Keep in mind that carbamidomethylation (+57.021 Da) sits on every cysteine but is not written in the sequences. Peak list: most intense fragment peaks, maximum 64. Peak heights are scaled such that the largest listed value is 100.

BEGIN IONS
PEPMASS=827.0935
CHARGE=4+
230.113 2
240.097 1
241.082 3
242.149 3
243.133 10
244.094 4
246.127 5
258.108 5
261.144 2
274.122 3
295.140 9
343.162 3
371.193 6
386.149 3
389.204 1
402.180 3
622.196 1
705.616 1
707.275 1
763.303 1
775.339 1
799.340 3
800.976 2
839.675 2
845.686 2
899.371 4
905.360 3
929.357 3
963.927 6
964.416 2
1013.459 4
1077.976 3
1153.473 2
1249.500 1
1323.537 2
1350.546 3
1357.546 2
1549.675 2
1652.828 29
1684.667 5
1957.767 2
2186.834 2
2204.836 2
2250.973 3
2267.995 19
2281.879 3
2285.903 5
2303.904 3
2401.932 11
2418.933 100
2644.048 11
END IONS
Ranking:
* HGTECTLCQCKN[+0.9840]GHICCSVDPQCLQEL, probability 0.80
Ion assignments: 230.11 internal QE-28, 240.10 internal QE-18, 242.15 internal LQ, 243.13 y2-18, 246.13 internal LC-28, 258.11 internal QE, 261.14 y2, 274.12 internal LC, 371.19 y3-18, 386.15 internal PQC, 389.20 y3, 402.18 internal LCQ, 799.34 b7, 899.37 b15^2, 1249.50 b21-18^2, 1357.55 b11-18, 1684.67 b14, 1957.77 b16, 2186.83 b18-18, 2204.84 b18, 2285.90 b19-18, 2303.90 b19, 2418.93 b20, 2644.05 b22

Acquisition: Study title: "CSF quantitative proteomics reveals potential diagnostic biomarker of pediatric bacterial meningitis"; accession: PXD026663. The sample originates from Homo sapiens. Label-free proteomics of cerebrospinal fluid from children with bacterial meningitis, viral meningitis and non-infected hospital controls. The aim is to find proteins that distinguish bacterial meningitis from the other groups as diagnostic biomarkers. Recorded for this sample: material: cerebrospinal fluid. Digestion protease: trypsin. Data were collected on Q Exactive. Fragments with a clear isotope pattern were recalculated as singly charged ions.